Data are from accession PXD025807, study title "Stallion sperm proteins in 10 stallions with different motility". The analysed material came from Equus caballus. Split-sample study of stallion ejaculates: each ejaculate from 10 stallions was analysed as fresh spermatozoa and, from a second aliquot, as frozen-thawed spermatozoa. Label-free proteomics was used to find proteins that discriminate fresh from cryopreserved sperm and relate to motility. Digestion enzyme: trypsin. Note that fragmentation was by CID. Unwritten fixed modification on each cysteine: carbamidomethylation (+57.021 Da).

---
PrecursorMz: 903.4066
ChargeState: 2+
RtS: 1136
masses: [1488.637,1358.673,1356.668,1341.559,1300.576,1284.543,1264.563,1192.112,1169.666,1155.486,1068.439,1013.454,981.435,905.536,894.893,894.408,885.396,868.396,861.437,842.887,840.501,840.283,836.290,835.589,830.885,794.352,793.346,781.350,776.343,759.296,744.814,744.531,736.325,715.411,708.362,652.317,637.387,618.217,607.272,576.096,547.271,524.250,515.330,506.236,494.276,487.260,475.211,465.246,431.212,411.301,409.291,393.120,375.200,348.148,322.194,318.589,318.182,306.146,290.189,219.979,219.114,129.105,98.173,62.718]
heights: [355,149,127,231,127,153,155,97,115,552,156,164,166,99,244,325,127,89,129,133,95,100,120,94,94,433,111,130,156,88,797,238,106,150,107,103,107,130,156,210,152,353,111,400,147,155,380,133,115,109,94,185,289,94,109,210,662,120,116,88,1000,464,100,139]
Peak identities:
219.114: b2
744.814: y14(2+)
318.182: b3
1155.486: y11
794.352: y15(2+)
506.236: y4
1488.637: y14
894.408: y8
375.200: y3
894.893: precursor-NH3(2+)
1341.559: y13
981.435: y9
1013.454: b10
1284.543: y12
465.246: b4
1300.576: b13
290.189: a3
793.346: y7
736.325: y6
Sequence: FAVFGESSSTGTEMNNK (99%)
Modified residues: none
Mass error: +2.7 ppm
Matched intensity: 49%
Bonds covered: 11 of 16
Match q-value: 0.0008
Protein's organism: Equus caballus
Stretches of unproven order: F1-A2, T12-E13, N15-K17